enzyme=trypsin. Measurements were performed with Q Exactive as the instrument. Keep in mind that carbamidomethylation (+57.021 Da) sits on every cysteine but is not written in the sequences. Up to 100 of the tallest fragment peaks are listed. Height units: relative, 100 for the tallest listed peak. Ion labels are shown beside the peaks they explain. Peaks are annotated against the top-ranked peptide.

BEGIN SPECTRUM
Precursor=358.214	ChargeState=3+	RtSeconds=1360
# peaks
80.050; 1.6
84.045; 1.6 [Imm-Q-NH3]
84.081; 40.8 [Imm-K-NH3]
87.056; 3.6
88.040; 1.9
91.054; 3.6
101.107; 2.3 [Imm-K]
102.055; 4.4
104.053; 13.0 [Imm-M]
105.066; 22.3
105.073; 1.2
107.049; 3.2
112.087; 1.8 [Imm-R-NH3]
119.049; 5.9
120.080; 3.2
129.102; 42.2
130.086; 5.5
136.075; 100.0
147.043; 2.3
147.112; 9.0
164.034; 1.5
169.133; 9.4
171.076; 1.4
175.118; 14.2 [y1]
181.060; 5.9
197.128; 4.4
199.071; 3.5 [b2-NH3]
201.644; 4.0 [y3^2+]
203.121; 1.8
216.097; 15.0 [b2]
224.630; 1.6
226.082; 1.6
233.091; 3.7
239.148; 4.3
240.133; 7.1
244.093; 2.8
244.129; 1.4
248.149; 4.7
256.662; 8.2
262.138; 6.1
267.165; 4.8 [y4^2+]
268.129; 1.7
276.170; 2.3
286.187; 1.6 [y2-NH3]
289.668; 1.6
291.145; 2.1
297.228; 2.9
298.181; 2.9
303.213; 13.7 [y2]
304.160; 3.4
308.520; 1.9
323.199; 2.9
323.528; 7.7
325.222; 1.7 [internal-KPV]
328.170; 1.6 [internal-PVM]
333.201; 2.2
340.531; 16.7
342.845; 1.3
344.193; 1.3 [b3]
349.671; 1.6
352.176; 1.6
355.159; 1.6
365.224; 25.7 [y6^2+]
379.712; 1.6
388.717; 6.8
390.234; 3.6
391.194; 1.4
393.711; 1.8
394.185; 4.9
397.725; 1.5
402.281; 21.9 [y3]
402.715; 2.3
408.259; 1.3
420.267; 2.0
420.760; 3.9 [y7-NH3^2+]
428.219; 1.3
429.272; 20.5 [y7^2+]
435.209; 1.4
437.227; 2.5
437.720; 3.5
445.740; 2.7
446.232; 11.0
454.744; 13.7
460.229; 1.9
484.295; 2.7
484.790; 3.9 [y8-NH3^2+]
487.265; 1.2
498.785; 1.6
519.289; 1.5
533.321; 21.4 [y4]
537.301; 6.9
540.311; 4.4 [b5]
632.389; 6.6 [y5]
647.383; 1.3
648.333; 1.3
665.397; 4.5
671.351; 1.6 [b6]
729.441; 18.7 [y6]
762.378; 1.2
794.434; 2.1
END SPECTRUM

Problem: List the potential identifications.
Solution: SQKPVMVKR - high
Likely also present: YNEKFKDK, charge 3, m/z 357.85; its peaks: 147.112: y1 | 262.138: y2 | 390.234: y3 | 537.301: y4 | 665.397: y5 | 794.434: y6